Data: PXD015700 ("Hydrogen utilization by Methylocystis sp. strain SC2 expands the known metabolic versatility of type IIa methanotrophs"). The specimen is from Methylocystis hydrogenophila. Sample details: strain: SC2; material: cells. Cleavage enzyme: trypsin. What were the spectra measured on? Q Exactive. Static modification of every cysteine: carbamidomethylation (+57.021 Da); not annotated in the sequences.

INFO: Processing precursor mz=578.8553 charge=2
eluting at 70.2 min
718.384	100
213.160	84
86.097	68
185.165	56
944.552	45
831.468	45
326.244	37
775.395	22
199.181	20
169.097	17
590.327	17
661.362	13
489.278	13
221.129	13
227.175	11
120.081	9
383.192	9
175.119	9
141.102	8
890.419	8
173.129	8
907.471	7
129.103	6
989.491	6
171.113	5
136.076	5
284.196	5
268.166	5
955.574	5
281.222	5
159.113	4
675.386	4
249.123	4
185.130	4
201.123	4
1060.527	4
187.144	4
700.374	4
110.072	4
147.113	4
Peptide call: IVLLGATGSIGR
Assignment confidence: high, 99%
Monoisotopic mass: 1155.6976 Da; Precursor mass error: -1.3 ppm; Share of listed intensity explained: 78%; Bonds covered: 7 of 11; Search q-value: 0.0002; Measured neutral mass: 1155.696 Da; Order not shown by the fragments: I1-V2, G8-G11
Annotated peaks: 86.097 [immonium L/I], 171.113 [int LG], 173.129 [int SI-CO], 175.119 [y1], 185.165 [a2], 199.181 [int LL-CO], 201.123 [int SI], 213.160 [b2], 227.175 [int LL], 284.196 [int LLG], 326.244 [b3], 489.278 [y5], 590.327 [y6], 661.362 [y7], 700.374 [y8-H2O], 718.384 [y8], 831.468 [y9], 944.552 [y10]